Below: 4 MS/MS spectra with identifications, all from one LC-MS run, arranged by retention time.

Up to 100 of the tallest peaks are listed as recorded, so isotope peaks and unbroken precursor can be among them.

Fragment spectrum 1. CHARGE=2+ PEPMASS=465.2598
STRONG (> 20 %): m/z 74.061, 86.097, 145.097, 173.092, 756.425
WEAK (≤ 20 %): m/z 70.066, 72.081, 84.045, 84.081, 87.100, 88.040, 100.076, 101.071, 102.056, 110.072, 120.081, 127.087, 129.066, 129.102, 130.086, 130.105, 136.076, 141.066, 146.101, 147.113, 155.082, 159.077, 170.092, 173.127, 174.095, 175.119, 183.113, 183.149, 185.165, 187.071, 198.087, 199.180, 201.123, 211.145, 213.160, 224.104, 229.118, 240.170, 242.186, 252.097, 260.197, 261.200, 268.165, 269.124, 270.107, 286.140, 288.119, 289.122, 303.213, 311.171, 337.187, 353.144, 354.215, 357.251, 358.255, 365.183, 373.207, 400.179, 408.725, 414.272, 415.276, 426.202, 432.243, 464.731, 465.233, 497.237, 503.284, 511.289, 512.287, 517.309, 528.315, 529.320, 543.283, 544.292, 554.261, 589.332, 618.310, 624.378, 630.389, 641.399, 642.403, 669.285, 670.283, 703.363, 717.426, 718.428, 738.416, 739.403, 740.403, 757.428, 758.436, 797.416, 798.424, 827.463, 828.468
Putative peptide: TADINGPIK picked at isotope +1
How sure: near certain, 99%
Theoretical neutral mass: 927.5025 Da; Bonds covered: 8 of 8; Precursor neutral mass: 928.505 Da (M+1 peak); Residues the ladder does not order: none
Ion assignments:
| m/z | ion |
|---|---|
| 70.066 | imm. P |
| 74.061 | a1 |
| 84.081 | imm. K-NH3 |
| 86.097 | imm. L/I |
| 87.100 | imm. L/I isotope |
| 88.040 | imm. D |
| 129.102 | y1-H2O |
| 130.086 | y1-NH3 |
| 130.105 | y1-H2O isotope |
| 145.097 | a2 |
| 146.101 | a2 isotope |
| 147.113 | y1 |
| 155.082 | b2-H2O |
| 159.077 | internal AD-CO |
| 173.092 | b2 |
| 174.095 | b2 isotope |
| 183.149 | internal PI-CO |
| 187.071 | internal AD |
| 201.123 | internal DI-CO |
| 211.145 | internal PI |
| 229.118 | internal DI |
| 242.186 | y2-H2O |
| 260.197 | y2 |
| 261.200 | y2 isotope |
| 268.165 | internal GPI |
| 269.124 | internal NGP |
| 270.107 | b3-H2O |
| 288.119 | b3 |
| 289.122 | b3 isotope |
| 357.251 | y3 |
| 358.255 | y3 isotope |
| 414.272 | y4 |
| 415.276 | y4 isotope |
| 497.237 | b5-H2O |
| 511.289 | y5-NH3 |
| 528.315 | y5 |
| 529.320 | y5 isotope |
| 554.261 | b6-H2O |
| 624.378 | y6-NH3 |
| 641.399 | y6 |
| 642.403 | y6 isotope |
| 738.416 | y7-H2O |
| 739.403 | y7-NH3 |
| 740.403 | y7-NH3 isotope |
| 756.425 | y7 |
| 757.428 | y7 isotope |
| 758.436 | y7 2nd isotope |
| 827.463 | y8 |
| 828.468 | y8 isotope |

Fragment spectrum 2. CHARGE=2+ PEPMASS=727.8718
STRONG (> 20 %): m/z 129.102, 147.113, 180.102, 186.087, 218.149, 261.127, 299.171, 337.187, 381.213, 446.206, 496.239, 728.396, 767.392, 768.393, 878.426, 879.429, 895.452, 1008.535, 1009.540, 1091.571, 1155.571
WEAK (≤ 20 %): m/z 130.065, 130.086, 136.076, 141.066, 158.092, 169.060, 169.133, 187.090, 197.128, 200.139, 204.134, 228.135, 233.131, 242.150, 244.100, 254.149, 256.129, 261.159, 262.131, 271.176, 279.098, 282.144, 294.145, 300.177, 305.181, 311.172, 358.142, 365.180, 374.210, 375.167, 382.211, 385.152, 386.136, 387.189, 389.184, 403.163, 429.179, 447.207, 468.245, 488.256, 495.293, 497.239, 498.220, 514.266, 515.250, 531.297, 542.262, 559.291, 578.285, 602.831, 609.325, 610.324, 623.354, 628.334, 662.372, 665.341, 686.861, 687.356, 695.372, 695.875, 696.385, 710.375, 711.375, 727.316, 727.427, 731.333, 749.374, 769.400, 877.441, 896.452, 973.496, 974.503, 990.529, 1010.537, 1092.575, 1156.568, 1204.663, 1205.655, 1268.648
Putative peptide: ANLM[+15.9949]LQGTIDYAK picked at isotope +1
How sure: near certain, 99%
Theoretical neutral mass: 1452.7283 Da; Bonds covered: 11 of 12; From protein: Aminopeptidase (pepC, D8DUW6); Precursor neutral mass: 1453.729 Da (M+1 peak); Residues the ladder does not order: A1-N2
Ion assignments:
| m/z | ion |
|---|---|
| 129.102 | y1-H2O |
| 130.086 | y1-NH3 |
| 136.076 | imm. Y |
| 147.113 | y1 |
| 158.092 | a2 |
| 169.060 | b2-NH3 |
| 186.087 | b2 |
| 187.090 | b2 isotope |
| 200.139 | y2-H2O |
| 218.149 | y2 |
| 228.135 | internal NL |
| 233.131 | internal LM[+15.9949]-CO |
| 242.150 | internal LQ |
| 261.127 | internal LM[+15.9949] |
| 262.131 | internal LM[+15.9949] isotope |
| 271.176 | a3 |
| 279.098 | internal DY |
| 282.144 | b3-NH3 |
| 299.171 | b3 |
| 300.177 | b3 isotope |
| 374.210 | internal LM[+15.9949]L |
| 375.167 | internal NLM[+15.9949] |
| 381.213 | y3 |
| 382.211 | b4-CH4SO |
| 387.189 | internal GTID |
| 389.184 | internal M[+15.9949]LQ |
| 429.179 | b4-NH3 |
| 446.206 | b4 |
| 447.207 | b4 isotope |
| 488.256 | internal NLM[+15.9949]L |
| 495.293 | b5-CH4SO |
| 496.239 | y4 |
| 497.239 | y4 isotope |
| 531.297 | a5 |
| 542.262 | b5-NH3 |
| 559.291 | b5 |
| 578.285 | y10 2+ |
| 609.325 | y5 |
| 610.324 | y5 isotope |
| 623.354 | b6-CH4SO |
| 695.372 | precursor-CH4SO 2+ |
| 695.875 | precursor-CH4SO 2+ isotope |
| 710.375 | y6 |
| 711.375 | y6 isotope |
| 767.392 | y7 |
| 768.393 | y7 isotope |
| 769.400 | y7 2nd isotope |
| 877.441 | y8-H2O |
| 878.426 | y8-NH3 |
| 879.429 | y8-NH3 isotope |
| 895.452 | y8 |
| 896.452 | y8 isotope |
| 990.529 | y9-H2O |
| 1008.535 | y9 |
| 1009.540 | y9 isotope |
| 1010.537 | y9 2nd isotope |
| 1091.571 | y10-CH4SO |
| 1092.575 | y10-CH4SO isotope |
| 1155.571 | y10 |
| 1156.568 | y10 isotope |
| 1204.663 | y11-CH4SO |
| 1268.648 | y11 |

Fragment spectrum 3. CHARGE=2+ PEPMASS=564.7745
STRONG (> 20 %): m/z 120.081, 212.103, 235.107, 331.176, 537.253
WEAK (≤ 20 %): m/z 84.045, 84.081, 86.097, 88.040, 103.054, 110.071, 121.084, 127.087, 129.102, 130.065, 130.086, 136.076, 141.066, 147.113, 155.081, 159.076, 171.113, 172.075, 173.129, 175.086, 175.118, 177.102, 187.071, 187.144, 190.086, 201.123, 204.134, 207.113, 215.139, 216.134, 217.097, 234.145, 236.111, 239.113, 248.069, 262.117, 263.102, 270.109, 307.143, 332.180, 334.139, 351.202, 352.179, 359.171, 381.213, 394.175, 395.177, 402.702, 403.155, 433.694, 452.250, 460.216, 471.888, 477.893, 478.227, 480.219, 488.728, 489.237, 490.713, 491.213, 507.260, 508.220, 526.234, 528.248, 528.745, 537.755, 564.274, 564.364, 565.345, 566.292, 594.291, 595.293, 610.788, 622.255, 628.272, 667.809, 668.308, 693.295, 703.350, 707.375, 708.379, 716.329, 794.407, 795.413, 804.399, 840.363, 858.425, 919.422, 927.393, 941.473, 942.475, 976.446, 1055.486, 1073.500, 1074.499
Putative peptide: DAFSLSISC[+57.0215]K picked at isotope +1
How sure: near certain, 99%
Theoretical neutral mass: 1126.5329 Da; Bonds covered: 8 of 9; From protein: Peptidase, M16 family (PBR_0432, D8DUF2); Precursor neutral mass: 1127.534 Da (M+1 peak); Residues the ladder does not order: D1-A2
Ion assignments:
| m/z | ion |
|---|---|
| 84.081 | imm. K-NH3 |
| 86.097 | imm. L/I |
| 88.040 | a1 |
| 120.081 | imm. F |
| 121.084 | imm. F isotope |
| 129.102 | y1-H2O |
| 130.086 | y1-NH3 |
| 147.113 | y1 |
| 159.076 | a2 |
| 187.071 | b2 |
| 307.143 | y2 |
| 334.139 | b3 |
| 394.175 | y3 |
| 395.177 | y3 isotope |
| 507.260 | y4 |
| 564.274 | precursor 2+ |
| 594.291 | y5 |
| 595.293 | y5 isotope |
| 707.375 | y6 |
| 708.379 | y6 isotope |
| 794.407 | y7 |
| 795.413 | y7 isotope |
| 941.473 | y8 |
| 942.475 | y8 isotope |

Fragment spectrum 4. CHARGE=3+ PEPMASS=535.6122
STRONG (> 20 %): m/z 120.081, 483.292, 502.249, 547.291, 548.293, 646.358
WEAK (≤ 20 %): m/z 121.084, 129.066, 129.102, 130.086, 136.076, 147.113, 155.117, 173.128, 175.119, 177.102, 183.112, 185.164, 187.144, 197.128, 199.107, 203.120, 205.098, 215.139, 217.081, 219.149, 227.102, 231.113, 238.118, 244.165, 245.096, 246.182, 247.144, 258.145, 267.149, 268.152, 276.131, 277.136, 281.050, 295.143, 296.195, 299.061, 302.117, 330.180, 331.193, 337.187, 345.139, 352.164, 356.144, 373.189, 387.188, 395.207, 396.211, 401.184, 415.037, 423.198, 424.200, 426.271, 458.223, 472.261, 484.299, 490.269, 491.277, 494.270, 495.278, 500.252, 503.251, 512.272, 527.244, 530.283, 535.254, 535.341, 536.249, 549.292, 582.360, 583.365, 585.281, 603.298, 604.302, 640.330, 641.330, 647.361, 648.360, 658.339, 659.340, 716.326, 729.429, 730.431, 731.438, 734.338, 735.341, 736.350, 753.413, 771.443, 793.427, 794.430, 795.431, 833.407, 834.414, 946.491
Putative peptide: ITVSEQLVMTPEEK picked at isotope +1
How sure: near certain, 99%
Theoretical neutral mass: 1602.8175 Da; Bonds covered: 8 of 13; From protein: Beta-galactosidase (PBR_1723, D8DW02); Precursor neutral mass: 1603.815 Da (M+1 peak); Residues the ladder does not order: I1-T2, V3-E5, P11-E13
Ion assignments:
| m/z | ion |
|---|---|
| 129.102 | y1-H2O |
| 130.086 | y1-NH3 |
| 147.113 | y1 |
| 187.144 | a2 |
| 197.128 | b2-H2O |
| 215.139 | b2 |
| 258.145 | y2-H2O |
| 296.195 | b3-H2O |
| 345.139 | internal SEQ |
| 356.144 | internal PEE |
| 387.188 | y3-H2O |
| 458.223 | internal SEQL |
| 472.261 | internal QLVM |
| 502.249 | y4 |
| 503.251 | y4 isotope |
| 512.272 | b5-H2O |
| 530.283 | b5 |
| 585.281 | y5-H2O |
| 603.298 | y5 |
| 604.302 | y5 isotope |
| 640.330 | b6-H2O |
| 641.330 | b6-H2O isotope |
| 658.339 | b6 |
| 659.340 | b6 isotope |
| 716.326 | y6-H2O |
| 734.338 | y6 |
| 735.341 | y6 isotope |
| 736.350 | y6 2nd isotope |
| 753.413 | b7-H2O |
| 833.407 | y7 |
| 834.414 | y7 isotope |
| 946.491 | y8 |

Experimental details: The material is from Segatella baroniae B14. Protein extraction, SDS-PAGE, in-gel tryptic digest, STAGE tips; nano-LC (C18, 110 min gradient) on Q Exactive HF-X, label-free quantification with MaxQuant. Sample conditions: strain: B14; material: cells; medium: M2-B. Digest: trypsin. Dissociation method: HCD.